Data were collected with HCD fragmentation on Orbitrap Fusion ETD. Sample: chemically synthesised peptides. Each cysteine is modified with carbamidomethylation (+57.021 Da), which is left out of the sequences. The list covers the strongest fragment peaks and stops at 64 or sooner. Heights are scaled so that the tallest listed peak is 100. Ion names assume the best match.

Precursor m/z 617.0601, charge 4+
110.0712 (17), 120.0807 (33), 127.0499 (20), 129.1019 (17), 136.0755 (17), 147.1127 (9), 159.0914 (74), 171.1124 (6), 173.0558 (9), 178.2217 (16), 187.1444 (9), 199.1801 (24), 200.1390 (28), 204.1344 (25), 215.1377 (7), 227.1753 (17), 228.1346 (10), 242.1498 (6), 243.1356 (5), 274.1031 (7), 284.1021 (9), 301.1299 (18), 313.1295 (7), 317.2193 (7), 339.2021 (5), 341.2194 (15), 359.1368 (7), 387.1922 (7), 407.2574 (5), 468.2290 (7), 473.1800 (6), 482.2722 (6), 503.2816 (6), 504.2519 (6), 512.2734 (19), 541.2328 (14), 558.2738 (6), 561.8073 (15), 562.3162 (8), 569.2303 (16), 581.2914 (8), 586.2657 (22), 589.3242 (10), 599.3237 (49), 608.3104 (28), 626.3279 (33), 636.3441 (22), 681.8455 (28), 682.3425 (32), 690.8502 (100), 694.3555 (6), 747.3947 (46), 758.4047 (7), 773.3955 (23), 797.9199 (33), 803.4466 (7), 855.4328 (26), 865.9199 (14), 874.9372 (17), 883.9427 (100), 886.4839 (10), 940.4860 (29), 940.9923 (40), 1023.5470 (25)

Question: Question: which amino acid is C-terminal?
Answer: Residue: lysine (K).

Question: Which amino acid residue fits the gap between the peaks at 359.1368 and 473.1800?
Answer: The match is asparagine (N): gap 114.0432, residue mass 114.0429.

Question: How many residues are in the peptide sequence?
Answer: 22 residues.

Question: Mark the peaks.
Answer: imm. H (110.07), y1-H2O (129.10), y1 (147.11), imm. W (159.09), internal-LG (171.11), b2 (173.06), internal-TL-CO (187.14), internal-LL-CO (199.18), internal-NL-CO (200.14), y2 (204.13), internal-TL (215.14), internal-LL (227.18), internal-NL (228.13), internal-LE (243.14), internal-GDT (274.10), internal-WN (301.13), y3 (317.22), internal-NLL (341.22), b3 (359.14), internal-LGDT (387.19), b4 (473.18), y9++ (512.27), a5 (558.27), y10++ (561.81), y10++ M+1 (562.32), b5-NH3 (569.23), b5 (586.27), y11++ (626.33), y6 (636.34), y12-H2O++ (681.85), y12-H2O++ M+1 (682.34), y12++ (690.85), y13++ (747.39), y7 (773.40), y14++ (797.92), y15++ (855.43), y16-H2O++ (874.94), y16++ (883.94), y8 (886.48), y17++ (940.49), y17++ M+1 (940.99), y9 (1023.55)

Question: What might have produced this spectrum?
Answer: GDWNLLGDTLEEVHIHSTMIGK
Probability: 0.99

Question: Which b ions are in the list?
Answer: b2, b3, b4 and b5.

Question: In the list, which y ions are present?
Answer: y1, y2, y3, y6, y7, y8, y9, y10, y11, y12, y13, y14, y15, y16 and y17.